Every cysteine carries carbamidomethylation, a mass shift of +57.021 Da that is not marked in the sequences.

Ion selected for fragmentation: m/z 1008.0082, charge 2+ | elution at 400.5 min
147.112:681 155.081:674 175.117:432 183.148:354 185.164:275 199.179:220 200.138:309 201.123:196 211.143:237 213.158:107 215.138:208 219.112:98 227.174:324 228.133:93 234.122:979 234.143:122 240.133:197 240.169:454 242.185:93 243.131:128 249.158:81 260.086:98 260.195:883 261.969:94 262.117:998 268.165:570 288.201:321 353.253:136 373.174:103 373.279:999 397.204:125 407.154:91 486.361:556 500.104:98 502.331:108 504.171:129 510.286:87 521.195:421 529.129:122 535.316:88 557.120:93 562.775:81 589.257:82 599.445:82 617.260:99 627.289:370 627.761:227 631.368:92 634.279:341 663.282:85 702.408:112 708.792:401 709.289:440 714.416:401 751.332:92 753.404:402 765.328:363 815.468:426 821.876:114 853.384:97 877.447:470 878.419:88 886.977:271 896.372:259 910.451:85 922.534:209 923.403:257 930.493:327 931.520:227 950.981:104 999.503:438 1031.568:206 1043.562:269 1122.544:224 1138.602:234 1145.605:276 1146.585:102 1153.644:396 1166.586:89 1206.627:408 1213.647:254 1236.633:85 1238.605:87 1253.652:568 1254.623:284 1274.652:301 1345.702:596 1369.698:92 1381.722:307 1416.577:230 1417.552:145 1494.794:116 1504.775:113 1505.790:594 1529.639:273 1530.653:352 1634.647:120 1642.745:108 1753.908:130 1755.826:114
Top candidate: NFSGDIKDSECYIILLK, probability 0.99
Modified residues: only the fixed ones
Formula: C90H143N21O29S
Share of listed intensity explained: 44%
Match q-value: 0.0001
Protein match: Fimbrin (TRIADDRAFT_59479, B3S5U5)
Location: 290-306
Residues whose order the peaks leave open: S3-D5, S9-E10, C11-Y12
Marked peaks: y1 = 147.112, a2 = 234.122, y2-H2O = 242.185, int SGD = 260.086, y2 = 260.195, b2 = 262.117, y3 = 373.279, int FSGD = 407.154, y4 = 486.361, b5-NH3 = 504.171, b5 = 521.195, y5 = 599.445, b6-NH3 = 617.260, b6 = 634.279, b12^2 = 708.792, b12^2 13C = 709.289, b13^2 = 765.328, b14^2 = 821.876, y15^2 = 877.447, b15^2 = 878.419, y7 = 922.534, y16^2 = 950.981, precursor-NH3^2 = 999.503, y9 = 1138.602, y10-NH3 = 1236.633, y10 = 1253.652, y11 = 1381.722, b12 = 1416.577, y12 = 1494.794, b13 = 1529.639, b13 13C = 1530.653, b14 = 1642.745, y15 = 1753.908, b15 = 1755.826

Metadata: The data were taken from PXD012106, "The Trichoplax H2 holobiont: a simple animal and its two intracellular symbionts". The sample under study is from Trichoplax sp. H2. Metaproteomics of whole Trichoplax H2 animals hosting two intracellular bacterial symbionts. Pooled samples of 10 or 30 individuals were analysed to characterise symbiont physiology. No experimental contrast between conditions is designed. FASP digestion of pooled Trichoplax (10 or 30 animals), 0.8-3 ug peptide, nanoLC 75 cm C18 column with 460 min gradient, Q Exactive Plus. Sample conditions: material: whole animals. Peptides were produced with trypsin as the protease. The fragments were produced by HCD.